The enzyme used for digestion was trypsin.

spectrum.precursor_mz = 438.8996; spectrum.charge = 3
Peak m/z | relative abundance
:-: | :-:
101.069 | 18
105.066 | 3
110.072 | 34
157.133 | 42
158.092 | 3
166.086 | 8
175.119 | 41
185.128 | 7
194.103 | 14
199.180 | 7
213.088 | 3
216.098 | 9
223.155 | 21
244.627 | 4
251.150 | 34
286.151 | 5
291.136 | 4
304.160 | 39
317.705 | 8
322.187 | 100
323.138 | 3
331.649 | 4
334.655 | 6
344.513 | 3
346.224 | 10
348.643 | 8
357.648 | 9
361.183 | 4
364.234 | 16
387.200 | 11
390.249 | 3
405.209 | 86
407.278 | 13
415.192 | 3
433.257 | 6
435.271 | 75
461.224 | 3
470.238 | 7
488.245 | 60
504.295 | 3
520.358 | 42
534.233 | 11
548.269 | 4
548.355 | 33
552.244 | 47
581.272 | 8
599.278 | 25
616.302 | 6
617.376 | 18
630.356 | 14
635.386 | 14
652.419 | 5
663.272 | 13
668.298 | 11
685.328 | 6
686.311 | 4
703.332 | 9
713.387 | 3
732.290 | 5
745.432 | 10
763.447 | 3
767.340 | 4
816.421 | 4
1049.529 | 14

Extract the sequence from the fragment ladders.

Precursor record: m/z 438.8996 | charge 3+ | neutral mass 1313.677 Da.

y ladder, read from the C-terminal end, beginning with water plus a proton (19.018):
y1 175.119: +156.101 = R
y2 304.160: +129.041 = E
y3 405.209: +101.049 = T
y4 552.244: +147.035 = M(+15.99)
y6 767.340: +215.096 = a gap (could be N + T, or Q + S, in either order)
MH+ - last y ion: 547.34 = a gap that this step does not resolve

b series, N-terminal residue first, counted from a proton (1.007):
b2 185.128: +184.121 = a gap (could be A + L/I, in either order)
b3 322.187: +137.059 = H
b4 435.271: +113.084 = L/I
b5 548.355: +113.084 = L/I
b6 635.386: +87.031 = S
b7 763.447: +128.061 = Q

Partial sequence: <184.121>HLLSQM[Oxidation]TER. L is written for L/I.

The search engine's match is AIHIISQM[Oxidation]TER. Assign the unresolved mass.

184.121 = AI (calculated 184.121)
Its calculated mass is 1313.676 Da, and the precursor gives 1313.677.

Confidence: 99%
Fragment annotation: 101.069 imm. Q, 110.072 imm. H, 157.133 a(2), 158.092 y(1)-NH3, 175.119 y(1), 185.128 b(2), 194.103 y(3)-H2O²⁺, 216.098 SQ internal, 223.155 IH-CO internal, 251.150 IH internal, 286.151 y(2)-H2O, 304.160 y(2), 322.187 b(3), 331.649 y(5)-H2O²⁺, 364.234 IHI internal, 387.200 y(3)-H2O, 405.209 y(3), 407.278 a(4), 435.271 b(4), 488.245 y(8)-H2O²⁺, 520.358 a(5), 534.233 y(4)-H2O, 548.355 b(5), 552.244 y(4), 616.302 y(5)-CH4SO, 617.376 b(6)-H2O, 635.386 b(6), 663.272 y(5)-NH3, 703.332 y(6)-CH4SO, 745.432 b(7)-H2O, 763.447 b(7), 767.340 y(6), 816.421 y(7)-CH4SO